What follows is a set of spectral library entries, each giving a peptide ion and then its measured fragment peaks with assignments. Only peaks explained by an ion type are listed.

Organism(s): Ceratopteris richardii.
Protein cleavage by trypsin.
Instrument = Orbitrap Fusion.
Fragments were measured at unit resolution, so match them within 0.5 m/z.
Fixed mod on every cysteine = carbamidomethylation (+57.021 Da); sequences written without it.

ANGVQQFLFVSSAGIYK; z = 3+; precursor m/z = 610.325
1. 310.23 Th, 0.07 [y2]
2. 423.20 Th, 0.06 [y3]
3. 429.74 Th, 0.17 [b8^2]
4. 480.30 Th, 0.22 [y4]
5. 481.30 Th, 0.10 [y4 isotope]
6. 486.39 Th, 0.26 [y9^2]
7. 503.35 Th, 0.39 [b9^2]
8. 551.31 Th, 0.29 [y5]
9. 596.60 Th, 0.52 [b11^2]
10. 638.29 Th, 0.35 [y6]
11. 639.32 Th, 0.09 [y6 isotope]
12. 666.39 Th, 0.26 [b13-H2O^2]
13. 725.35 Th, 1.00 [y7]
14. 726.34 Th, 0.34 [y7 isotope]
15. 745.32 Th, 0.14 [b7]
16. 824.43 Th, 0.30 [y8]
17. 825.40 Th, 0.09 [y8 isotope]
18. 858.43 Th, 0.31 [b8]
19. 859.56 Th, 0.14 [b8 isotope]
20. 971.43 Th, 0.16 [y9]
21. 1005.45 Th, 0.36 [b9]
22. 1006.45 Th, 0.27 [b9 isotope]
Probability: 99%